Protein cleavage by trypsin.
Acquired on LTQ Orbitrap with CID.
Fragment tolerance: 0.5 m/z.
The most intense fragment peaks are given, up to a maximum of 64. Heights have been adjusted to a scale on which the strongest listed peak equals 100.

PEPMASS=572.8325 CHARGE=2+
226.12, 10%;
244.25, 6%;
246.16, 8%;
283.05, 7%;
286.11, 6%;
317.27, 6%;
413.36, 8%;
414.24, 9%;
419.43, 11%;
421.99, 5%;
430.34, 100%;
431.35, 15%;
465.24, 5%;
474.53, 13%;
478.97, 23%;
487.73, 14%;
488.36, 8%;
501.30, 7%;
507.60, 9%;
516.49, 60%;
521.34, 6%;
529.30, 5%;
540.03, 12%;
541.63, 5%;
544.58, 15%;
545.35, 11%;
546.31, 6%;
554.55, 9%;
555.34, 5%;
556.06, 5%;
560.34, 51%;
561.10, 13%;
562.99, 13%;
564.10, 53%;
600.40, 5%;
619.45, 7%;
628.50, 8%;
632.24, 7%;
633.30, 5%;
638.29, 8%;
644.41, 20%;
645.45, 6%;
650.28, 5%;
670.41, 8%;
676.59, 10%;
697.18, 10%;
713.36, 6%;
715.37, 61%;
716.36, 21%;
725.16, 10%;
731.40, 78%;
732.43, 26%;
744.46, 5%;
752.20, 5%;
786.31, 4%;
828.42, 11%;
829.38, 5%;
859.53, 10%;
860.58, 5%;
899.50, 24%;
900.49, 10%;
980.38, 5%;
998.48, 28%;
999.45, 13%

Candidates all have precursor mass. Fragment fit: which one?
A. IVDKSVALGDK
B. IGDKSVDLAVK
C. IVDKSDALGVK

IGDKSVDLAVK, choice B. Matched b and y ions: 4 for A, 17 for B and 7 for C.

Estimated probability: 0.99
What each peak is:
- 246.16: y2
- 286.11: b3
- 317.27: y3
- 413.36: y4-NH3
- 414.24: b4
- 430.34: y4
- 431.35: y4 13C
- 478.97: y9-H2O++
- 487.73: y9++
- 501.30: b5
- 516.49: y10++
- 545.35: y5
- 564.10: parent-H2O++
- 600.40: b6
- 644.41: y6
- 645.45: y6 13C
- 713.36: y7-H2O
- 715.37: b7
- 716.36: b7 13C
- 731.40: y7
- 732.43: y7 13C
- 828.42: b8
- 829.38: b8 13C
- 859.53: y8
- 860.58: y8 13C
- 899.50: b9
- 900.49: b9 13C
- 998.48: b10
- 999.45: b10 13C